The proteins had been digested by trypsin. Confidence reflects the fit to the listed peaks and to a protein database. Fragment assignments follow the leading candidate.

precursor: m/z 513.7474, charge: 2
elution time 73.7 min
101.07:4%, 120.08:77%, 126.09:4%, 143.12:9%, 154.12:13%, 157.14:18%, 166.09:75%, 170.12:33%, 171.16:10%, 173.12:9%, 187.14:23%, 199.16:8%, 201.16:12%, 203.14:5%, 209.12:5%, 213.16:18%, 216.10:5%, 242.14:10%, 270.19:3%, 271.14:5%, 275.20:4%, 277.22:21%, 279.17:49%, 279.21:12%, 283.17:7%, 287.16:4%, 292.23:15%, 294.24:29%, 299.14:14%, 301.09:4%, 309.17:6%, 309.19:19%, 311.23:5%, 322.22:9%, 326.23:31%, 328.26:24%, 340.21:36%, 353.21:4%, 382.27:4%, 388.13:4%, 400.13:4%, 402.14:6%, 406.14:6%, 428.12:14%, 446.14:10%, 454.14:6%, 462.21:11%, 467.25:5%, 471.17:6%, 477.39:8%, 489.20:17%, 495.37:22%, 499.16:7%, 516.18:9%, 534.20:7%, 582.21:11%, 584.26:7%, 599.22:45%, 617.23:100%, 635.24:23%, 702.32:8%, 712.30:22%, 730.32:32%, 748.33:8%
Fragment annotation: 101.07 -> a1, 120.08 -> Imm-F, 166.09 -> y1, 216.10 -> b2, 279.17 -> y2, 301.09 -> b3-H2O, 446.14 -> b5-NH3, 516.18 -> b6-H2O, 534.20 -> b6, 617.23 -> b7-H2O, 635.24 -> b7, 730.32 -> b8-H2O, 748.33 -> b8
Sequence: QSCGSATILF
Estimated confidence: 98%
Formula: C44H71N11O15S
Matched intensity: 39%
Bonds covered: 5 of 9
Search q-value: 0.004